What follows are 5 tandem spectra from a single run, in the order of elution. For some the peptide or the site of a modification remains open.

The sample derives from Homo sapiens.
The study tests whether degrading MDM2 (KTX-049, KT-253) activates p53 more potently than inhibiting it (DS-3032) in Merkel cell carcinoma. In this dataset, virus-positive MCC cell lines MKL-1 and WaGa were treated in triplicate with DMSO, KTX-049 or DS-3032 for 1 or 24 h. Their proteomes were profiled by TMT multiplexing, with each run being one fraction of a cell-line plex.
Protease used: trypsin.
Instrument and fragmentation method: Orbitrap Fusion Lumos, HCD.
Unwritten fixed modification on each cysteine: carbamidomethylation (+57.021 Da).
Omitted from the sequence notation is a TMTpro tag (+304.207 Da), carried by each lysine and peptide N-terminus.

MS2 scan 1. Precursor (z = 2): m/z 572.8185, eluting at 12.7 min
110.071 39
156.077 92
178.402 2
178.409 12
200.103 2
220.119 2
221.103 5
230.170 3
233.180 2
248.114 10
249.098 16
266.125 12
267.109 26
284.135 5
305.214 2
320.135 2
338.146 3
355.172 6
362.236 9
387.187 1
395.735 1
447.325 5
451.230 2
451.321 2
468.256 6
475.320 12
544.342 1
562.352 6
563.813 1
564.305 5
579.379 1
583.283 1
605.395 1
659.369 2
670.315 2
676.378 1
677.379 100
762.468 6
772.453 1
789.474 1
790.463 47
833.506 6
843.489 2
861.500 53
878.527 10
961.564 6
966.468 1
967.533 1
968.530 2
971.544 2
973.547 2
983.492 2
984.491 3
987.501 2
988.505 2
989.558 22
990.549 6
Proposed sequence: GISDLAQH, probability 99%
Monoisotopic mass: 1143.6209 Da
Precursor error: +1.4 ppm
Stretches of unproven order: none
Fragment ions: 677.379 [b4+], 156.077 [y1+], 861.500 [b6+], 790.463 [b5+], 110.071 [immonium H], 267.109 [y2-NH3+], 989.558 [b7+], 475.320 [b2+], 266.125 [y2-H2O+], 362.236 [b1+], 762.468 [a5+], 355.172 [y3+], 961.564 [a7+], 562.352 [b3+], 833.506 [a6+], 468.256 [y4+], 284.135 [y2+], 564.305 [p-NH3++], 447.325 [a2+], 338.146 [y3-NH3+], 305.214 [whole tag], 659.369 [b4-H2O+], 451.230 [y4-NH3+], 971.544 [b7-H2O+], 843.489 [b6-H2O+], 670.315 [y6+], 200.103 [int(AQ)], 544.342 [b3-H2O+], 387.187 [int(SDLA)], 772.453 [b5-H2O+], 583.283 [y5+], 563.813 [p-H2O++]

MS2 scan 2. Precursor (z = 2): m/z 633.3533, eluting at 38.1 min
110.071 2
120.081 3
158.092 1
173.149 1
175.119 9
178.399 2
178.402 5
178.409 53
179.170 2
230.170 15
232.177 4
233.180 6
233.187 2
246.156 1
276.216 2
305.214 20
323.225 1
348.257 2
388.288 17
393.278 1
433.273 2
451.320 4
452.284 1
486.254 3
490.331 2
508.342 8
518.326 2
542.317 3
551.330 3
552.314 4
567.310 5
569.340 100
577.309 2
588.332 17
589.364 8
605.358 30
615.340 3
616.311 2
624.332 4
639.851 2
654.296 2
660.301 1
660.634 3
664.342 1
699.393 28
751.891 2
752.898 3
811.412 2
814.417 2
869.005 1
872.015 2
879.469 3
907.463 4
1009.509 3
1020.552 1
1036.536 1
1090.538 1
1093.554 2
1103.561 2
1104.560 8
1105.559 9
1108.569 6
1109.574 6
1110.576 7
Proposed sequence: FDGPWIAR, probability 80%
Fragment ions: 699.393 [y6+], 305.214 [whole tag], 175.119 [y1+], 567.310 [b2+], 624.332 [b3+], 907.463 [b5+], 120.081 [immonium F], 879.469 [a5+], 814.417 [y7+], 1020.552 [b6+], 158.092 [y1-NH3+], 246.156 [y2+], 452.284 [b1+]

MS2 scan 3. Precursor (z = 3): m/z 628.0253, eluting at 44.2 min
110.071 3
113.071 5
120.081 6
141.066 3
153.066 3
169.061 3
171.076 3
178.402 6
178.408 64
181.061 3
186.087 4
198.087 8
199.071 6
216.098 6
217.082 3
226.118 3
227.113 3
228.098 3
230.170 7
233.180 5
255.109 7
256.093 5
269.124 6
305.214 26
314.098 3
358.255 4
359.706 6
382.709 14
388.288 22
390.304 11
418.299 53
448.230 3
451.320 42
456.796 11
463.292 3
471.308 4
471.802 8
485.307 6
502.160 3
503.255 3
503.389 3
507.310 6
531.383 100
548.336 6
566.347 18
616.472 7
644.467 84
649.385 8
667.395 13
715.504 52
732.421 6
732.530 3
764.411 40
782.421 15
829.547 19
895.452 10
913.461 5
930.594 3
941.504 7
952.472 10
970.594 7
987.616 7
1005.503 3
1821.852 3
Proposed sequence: ILIANTGMD(-h2o)TDK, probability 80%
Fragment ions: 531.383 [b2+], 644.467 [b3+], 418.299 [b1+], 715.504 [b4+], 451.320 [y1+], 764.411 [y4+], 305.214 [whole tag], 829.547 [b5+], 566.347 [y2+], 382.709 [y4++], 667.395 [y3+], 390.304 [a1+], 952.472 [y6+], 895.452 [y5+], 649.385 [y3-H2O+], 198.087 [int(NT-H2O)], 987.616 [b7+], 970.594 [b7-NH3+], 616.472 [a3+], 216.098 [int(NT)], 548.336 [y2-H2O+], 199.071 [int(D(-h2o)T)], 186.087 [int(AN)], 503.389 [a2+], 930.594 [b6+], 217.082 [int(TD)], 171.076 [int(D(-h2o)T-CO)], 181.061 [int(D(-h2o)T-H2O)], 448.230 [y5++], 314.098 [int(D(-h2o)TD)]

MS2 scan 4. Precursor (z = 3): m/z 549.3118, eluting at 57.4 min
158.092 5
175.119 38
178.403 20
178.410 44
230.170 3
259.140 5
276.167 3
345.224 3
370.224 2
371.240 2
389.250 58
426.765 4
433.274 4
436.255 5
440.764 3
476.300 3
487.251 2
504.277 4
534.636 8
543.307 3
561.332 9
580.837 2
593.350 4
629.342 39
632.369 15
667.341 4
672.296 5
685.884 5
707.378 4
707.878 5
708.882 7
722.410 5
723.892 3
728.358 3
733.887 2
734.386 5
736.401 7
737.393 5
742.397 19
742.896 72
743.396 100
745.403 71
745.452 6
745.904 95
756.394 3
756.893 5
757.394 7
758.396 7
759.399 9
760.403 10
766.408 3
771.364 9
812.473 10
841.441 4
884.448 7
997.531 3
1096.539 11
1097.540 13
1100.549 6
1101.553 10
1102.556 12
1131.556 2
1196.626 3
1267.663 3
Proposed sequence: no reliable match

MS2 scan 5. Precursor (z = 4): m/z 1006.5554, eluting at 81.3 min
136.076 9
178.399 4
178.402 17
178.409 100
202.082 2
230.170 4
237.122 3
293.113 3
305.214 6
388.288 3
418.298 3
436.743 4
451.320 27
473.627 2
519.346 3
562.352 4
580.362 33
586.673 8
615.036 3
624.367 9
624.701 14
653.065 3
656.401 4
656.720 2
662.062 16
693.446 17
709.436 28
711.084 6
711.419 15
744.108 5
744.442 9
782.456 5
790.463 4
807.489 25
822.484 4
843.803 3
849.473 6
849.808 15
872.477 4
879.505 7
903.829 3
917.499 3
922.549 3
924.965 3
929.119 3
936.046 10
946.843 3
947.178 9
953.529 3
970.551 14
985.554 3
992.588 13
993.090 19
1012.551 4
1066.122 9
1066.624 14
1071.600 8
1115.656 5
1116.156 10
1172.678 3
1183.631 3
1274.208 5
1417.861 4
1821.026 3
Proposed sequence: LTHTDLKPENILFVNSDYELTYNLEK as its M+1 isotope, probability 99%
Monoisotopic mass: 4021.1870 Da
Stretches of unproven order: T4-D5, P8-E9, S16-D17
Fragment ions: 580.362 [y2+], 709.436 [b7++], 451.320 [y1+], 807.489 [y4+], 993.090 [b12++ iso1], 693.446 [y3+], 662.062 [b12+++], 711.419 [b13+++ iso1], 849.808 [b17+++ iso1], 1066.624 [b13++ iso1], 970.551 [y5+], 624.701 [b11+++ iso1], 992.588 [b12++], 936.046 [b11++], 1116.156 [b14++ iso1], 947.178 [b19+++ iso1], 136.076 [immonium Y], 624.367 [b11+++], 744.442 [b14+++ iso1], 1066.122 [b13++], 1071.600 [y6+], 586.673 [b10+++], 879.505 [b10++], 849.473 [b17+++], 711.084 [b13+++], 305.214 [whole tag], 1115.656 [b14++], 744.108 [b14+++], 562.352 [y2-H2O+], 790.463 [y4-NH3+], 1417.861 [b7+], 822.484 [b9++], 872.477 [b5+], 436.743 [b5++], 656.401 [b3+], 985.554 [b6+], 953.529 [y5-NH3+], 1172.678 [b15++], 903.829 [b18+++], 946.843 [b19+++], 418.298 [b1+], 519.346 [b2+], 293.113 [int(YE)], 202.082 [int(NS)]